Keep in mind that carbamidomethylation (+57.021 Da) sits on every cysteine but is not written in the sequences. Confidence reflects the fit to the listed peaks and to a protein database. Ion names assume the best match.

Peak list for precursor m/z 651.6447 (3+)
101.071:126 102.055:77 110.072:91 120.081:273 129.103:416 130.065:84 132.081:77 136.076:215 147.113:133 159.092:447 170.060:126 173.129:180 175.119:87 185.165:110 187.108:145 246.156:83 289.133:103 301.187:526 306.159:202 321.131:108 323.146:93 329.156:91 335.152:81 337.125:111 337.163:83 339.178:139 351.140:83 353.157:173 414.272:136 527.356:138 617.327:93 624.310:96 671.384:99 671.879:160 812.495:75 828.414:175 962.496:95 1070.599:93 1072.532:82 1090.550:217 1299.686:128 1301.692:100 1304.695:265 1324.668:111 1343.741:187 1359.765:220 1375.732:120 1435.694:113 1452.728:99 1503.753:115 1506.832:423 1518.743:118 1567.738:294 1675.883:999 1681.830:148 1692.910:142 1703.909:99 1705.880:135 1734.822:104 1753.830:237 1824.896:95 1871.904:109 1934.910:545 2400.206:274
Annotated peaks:
- y1, 175.119
- y2, 246.156
- y5, 617.327
- y11, 1324.668
- y12, 1452.728
- y13, 1567.738
- y14, 1753.830
- y15, 1824.896
- y12-17, 1435.694
- y13-64, 1503.753
- a1, 101.071
- imm(E), 102.055
- imm(W), 159.092
Likeliest peptide: QAWDQMM[+15.9949]STLKELEAR 75% or QAWDQM[+15.9949]MSTLKELEAR 25%
Same sequence; the site is what is uncertain.
Protein: Myb-binding protein 1A (Mybbp1a, Q7TPV4) | Protein's organism: Mus musculus

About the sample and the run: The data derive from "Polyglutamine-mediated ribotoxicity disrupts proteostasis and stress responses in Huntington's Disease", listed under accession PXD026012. Species listed for the study: Homo sapiens and Mus musculus. Polysome or detergent-resistant aggregate proteins precipitated with methanol-chloroform, reduced, alkylated and trypsin digested in urea. Peptides were separated by nanoLC on a C18 EASY-Spray column and analysed by data-dependent MS/MS on a Q Exactive Plus or Orbitrap Elite. Sample details: method: HCD, Orbitrap MS/MS peak list (MaxQuant). Enzymatic digestion was performed using trypsin. Where isotope peaks gave a fragment's charge, it was converted to its singly charged m/z.